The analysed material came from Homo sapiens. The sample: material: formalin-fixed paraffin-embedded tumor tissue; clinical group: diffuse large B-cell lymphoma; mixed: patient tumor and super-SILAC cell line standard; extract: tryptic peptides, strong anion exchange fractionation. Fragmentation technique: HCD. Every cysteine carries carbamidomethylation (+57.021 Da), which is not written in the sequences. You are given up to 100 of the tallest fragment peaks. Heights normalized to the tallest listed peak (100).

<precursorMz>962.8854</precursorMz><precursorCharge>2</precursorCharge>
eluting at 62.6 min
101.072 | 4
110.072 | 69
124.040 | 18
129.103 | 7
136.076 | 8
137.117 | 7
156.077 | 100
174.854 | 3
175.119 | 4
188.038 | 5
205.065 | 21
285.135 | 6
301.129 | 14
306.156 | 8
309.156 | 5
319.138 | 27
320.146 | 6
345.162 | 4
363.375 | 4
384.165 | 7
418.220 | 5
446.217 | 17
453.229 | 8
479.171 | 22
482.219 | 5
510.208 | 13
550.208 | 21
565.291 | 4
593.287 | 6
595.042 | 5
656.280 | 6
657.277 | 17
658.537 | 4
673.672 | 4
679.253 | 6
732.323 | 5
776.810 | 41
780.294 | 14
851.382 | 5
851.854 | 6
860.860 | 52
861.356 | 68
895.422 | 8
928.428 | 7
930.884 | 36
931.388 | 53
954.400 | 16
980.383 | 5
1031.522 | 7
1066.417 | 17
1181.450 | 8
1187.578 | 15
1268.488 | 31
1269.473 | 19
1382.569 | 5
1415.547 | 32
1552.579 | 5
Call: GM(+15.99)PAHFSDSAQTEACYH
Reliability: 99%
Formula: C80H113N23O29S2; Precursor mass error: +2.4 ppm; Intensity explained: 79%; Bond coverage: 12 of 16; Source protein: Fermitin family homolog 3 (FERMT3, Q86UX7); Taxon: Homo sapiens; Precursor neutral mass: 1923.756 Da; Residues whose order the peaks leave open: G1-M2, P3-A4, S9-Q11
Interpreted peaks: 101.072: Q immonium | 110.072: H immonium | 136.076: Y immonium | 156.077: y1 | 205.065: b2 | 285.135: internal HF | 301.129: y2-H2O | 306.156: internal PAH | 309.156: b4-CH4SO | 319.138: y2 | 446.217: b5-CH4SO | 479.171: y3 | 482.219: a5 | 510.208: b5 | 550.208: y4 | 593.287: b6-CH4SO | 657.277: b6 | 679.253: y5 | 776.810: y13^2+ | 780.294: y6 | 851.854: y15-H2O^2+ | 860.860: y15^2+ | 861.356: y15^2+ isotope | 930.884: precursor-CH4SO^2+ | 931.388: precursor-CH4SO^2+ isotope | 1066.417: y9 | 1181.450: y10 | 1268.488: y11 | 1415.547: y12